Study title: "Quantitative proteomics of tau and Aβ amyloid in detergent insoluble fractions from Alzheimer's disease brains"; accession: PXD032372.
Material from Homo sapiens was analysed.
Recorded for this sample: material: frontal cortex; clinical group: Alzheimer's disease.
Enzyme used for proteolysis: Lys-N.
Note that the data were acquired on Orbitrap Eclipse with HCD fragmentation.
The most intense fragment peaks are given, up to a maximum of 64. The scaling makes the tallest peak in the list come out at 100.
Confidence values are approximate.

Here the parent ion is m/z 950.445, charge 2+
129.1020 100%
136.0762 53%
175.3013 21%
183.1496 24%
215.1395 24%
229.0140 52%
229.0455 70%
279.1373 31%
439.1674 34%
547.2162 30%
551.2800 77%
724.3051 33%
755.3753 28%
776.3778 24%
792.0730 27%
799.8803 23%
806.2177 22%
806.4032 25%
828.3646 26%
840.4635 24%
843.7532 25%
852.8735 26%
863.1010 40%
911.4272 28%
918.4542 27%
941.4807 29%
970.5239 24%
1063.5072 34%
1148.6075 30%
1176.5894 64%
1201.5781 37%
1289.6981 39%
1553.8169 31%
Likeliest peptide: KTTGYPQTEGLLGDC[Carbamidomethyl]M[Oxidation]L [90%]
Elemental formula: C80H130N20O29S2; Theoretical neutral mass: 1898.8754 Da; Backbone bonds with an ion: 5 of 16; Precursor neutral mass: 1898.875 Da; Order not shown by the fragments: K1-Y5, P6-G10, L12-D14, M16-L17
Fragment annotation: 279.1373 = y2+, 439.1674 = y3+, 724.3051 = y6+, 551.2800 = b5+, 1063.5072 = b10+, 1176.5894 = b11+, 215.1395 = y2-CH4SO+, 547.2162 = y5-CH4SO+, 136.0762 = imm(Y)